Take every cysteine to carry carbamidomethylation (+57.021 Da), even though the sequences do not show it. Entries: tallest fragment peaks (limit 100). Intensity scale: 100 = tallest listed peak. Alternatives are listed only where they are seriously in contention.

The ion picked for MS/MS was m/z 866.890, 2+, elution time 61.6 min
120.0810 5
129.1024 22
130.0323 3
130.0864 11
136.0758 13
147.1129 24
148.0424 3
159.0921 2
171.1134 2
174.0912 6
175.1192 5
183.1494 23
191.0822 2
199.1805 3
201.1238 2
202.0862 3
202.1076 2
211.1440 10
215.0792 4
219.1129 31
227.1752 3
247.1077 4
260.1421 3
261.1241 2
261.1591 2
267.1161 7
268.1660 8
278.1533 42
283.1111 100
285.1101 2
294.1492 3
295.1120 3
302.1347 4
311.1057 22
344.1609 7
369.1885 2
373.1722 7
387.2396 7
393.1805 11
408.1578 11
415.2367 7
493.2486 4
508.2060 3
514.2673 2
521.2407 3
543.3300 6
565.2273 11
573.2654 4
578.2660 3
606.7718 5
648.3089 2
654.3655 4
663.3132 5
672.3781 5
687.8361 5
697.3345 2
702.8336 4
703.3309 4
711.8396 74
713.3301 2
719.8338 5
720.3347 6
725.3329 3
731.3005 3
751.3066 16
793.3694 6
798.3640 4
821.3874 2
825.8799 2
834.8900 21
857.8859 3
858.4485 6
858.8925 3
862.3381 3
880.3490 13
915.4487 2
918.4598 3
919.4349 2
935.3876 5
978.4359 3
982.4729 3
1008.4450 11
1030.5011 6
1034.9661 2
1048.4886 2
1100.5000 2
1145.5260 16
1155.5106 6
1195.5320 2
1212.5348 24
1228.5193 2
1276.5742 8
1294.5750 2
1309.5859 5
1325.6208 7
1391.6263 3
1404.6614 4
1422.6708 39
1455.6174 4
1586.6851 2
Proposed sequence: M(+15.99)YPLGFKEWGDDMK (prob. 0.99)
Chemical formula: C79H113N17O23S2
Intensity explained: 74%
Cleavages seen: 13 of 13
Protein match: Alkaline phosphatase (Esi_0016_0048, D7FLI4)
Residues: 239-252
Protein's organism: Ectocarpus siliculosus
Order taken from the database: none
Peak assignments: imm. F at 120.0810; y1-H2O at 129.1024; y1-NH3 at 130.0864; imm. Y at 136.0758; y1 at 147.1129; imm. W at 159.0921; int. LG at 171.1134; int. PL-CO at 183.1494; int. PL at 211.1440; b2-CH4SO at 247.1077; y2-H2O at 260.1421; y2-NH3 at 261.1241; int. PLG at 268.1660; y2 at 278.1533; a2 at 283.1111; b2 at 311.1057; b3-CH4SO at 344.1609; y3 at 393.1805; b3 at 408.1578; int. PLGF at 415.2367; a4 at 493.2486; y4 at 508.2060; b5-CH4SO at 514.2673; b4 at 521.2407; int. PLGFK at 543.3300; y5 at 565.2273; b5 at 578.2660; y10^2 at 606.7718; y11^2 at 663.3132; a6 at 697.3345; y12-H2O^2 at 702.8336; y12-NH3^2 at 703.3309; y12^2 at 711.8396; b6 at 725.3329; y6 at 751.3066; y13^2 at 793.3694; precursor-CH4SO^2 at 834.8900; precursor-H2O^2 at 857.8859; y7-H2O at 862.3381; y7 at 880.3490; b8 at 982.4729; y8 at 1008.4450; y9 at 1155.5106; y10 at 1212.5348; y11 at 1325.6208; b12-CH4SO at 1391.6263; y12-H2O at 1404.6614; y12 at 1422.6708; b12 at 1455.6174

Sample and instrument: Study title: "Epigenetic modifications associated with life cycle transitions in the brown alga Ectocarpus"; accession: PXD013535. Origin (species): Ectocarpus siliculosus. Conditions of this sample: strain: Ec32; material: histones from isolated nuclei; extract: acid-extracted histones, SDS-PAGE gel band, protease digest. The sample was digested using trypsin. Recorded with HCD fragmentation (instrument: Q Exactive HF-X).